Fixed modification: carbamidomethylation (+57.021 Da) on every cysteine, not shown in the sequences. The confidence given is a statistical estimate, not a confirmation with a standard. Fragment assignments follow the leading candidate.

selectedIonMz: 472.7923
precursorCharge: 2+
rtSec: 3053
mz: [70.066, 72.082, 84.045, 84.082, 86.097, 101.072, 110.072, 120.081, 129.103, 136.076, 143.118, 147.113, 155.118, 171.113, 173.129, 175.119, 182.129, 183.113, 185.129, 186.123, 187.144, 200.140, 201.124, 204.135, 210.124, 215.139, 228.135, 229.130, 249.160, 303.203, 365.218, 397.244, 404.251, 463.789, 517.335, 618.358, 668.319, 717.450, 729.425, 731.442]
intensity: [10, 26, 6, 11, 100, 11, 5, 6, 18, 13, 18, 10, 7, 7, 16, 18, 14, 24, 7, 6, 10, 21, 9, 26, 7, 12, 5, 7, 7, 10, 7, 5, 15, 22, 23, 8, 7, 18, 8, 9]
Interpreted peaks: 147.113 [y1 +K], 204.135 [y2 +G], 303.203 [y3 +V], 404.251 [y4 +T], 517.335 [y5 +L], 717.450 [y7 +SI], 228.135 [b2 +QV], 129.103 [y1-H2O], 186.123 [y2-H2O], 210.124 [b2-H2O], 101.072 [a1], 200.140 [a2], 463.789 [prec-H2O++], 173.129 [SI-CO internal], 183.113 [SI-H2O internal], 187.144 [LT-CO internal], 201.124 [SI internal], 215.139 [LT internal], 72.082 [imm. V], 84.045 [imm. Q-NH3], 84.082 [imm. K-NH3], 86.097 [imm. L/I]
Peptide: QVSILTVGK (confidence 0.99)
Modifications: none
Molecular formula: C42H77N11O13
Theoretical neutral mass: 943.5702 Da
Error: -0.2 ppm
Explained intensity: 71%
Bond coverage: 6 of 8
Protein match: ATP synthase gamma chain (atpG, A1B8N9)
Taxon: Paracoccus denitrificans
Measured neutral mass: 943.570 Da
Order taken from the database: Q1-V2, S3-I4

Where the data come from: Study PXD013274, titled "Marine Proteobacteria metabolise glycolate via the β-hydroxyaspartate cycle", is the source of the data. Source organism: Paracoccus denitrificans PD1222. Sample details: strain: PD1222; material: cells; time: mid-exponential phase; extract: SDS lysate, tryptic peptides (SP3). Peptides were produced with trypsin as the protease. Source instrument: Q Exactive.